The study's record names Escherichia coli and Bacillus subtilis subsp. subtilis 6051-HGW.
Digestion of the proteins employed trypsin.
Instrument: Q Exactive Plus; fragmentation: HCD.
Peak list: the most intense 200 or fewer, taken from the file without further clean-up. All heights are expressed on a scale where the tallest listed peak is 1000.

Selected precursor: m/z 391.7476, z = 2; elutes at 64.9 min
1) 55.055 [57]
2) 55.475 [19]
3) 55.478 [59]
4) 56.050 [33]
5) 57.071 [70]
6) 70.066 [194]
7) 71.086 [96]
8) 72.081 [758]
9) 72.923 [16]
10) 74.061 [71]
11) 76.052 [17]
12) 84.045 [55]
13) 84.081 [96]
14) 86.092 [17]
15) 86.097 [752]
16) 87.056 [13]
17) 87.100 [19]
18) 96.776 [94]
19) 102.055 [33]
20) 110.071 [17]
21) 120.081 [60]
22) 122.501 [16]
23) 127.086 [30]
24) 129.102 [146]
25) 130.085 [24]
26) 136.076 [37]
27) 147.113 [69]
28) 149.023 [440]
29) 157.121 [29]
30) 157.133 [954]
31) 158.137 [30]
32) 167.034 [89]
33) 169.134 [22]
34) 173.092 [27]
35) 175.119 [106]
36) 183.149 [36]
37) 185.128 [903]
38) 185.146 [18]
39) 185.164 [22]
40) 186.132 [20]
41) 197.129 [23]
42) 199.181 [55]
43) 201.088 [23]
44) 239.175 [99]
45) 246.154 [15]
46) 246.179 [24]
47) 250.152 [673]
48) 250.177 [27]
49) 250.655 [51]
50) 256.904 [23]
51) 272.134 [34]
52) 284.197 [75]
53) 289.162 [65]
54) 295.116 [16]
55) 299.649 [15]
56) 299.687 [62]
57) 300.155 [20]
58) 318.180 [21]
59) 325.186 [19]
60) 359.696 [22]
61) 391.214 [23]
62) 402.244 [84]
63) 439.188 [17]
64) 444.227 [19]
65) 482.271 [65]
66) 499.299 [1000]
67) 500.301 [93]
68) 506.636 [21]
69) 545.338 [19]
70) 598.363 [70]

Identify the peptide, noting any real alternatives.
1. ALVPLNR, 0.98

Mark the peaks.
y(1) at 175.119, y(2) at 289.162, y(3) at 402.244, y(4) at 499.299, y(4)^2+ at 250.152, y(5) at 598.363, y(5)^2+ at 299.687, b(2) at 185.128, b(3) at 284.197, y(2)-17 at 272.134, y(4)-17 at 482.271, a(2) at 157.133, internal VP-28 at 169.134, internal VP at 197.129, internal PLN at 325.186, imm. P at 70.066, imm. V at 72.081, imm. L/I at 86.097, imm. N at 87.056, imm. L/I isotope at 87.100, a(2) isotope at 158.137, b(2) isotope at 186.132, y(4)^2+ isotope at 250.655, y(4) isotope at 500.301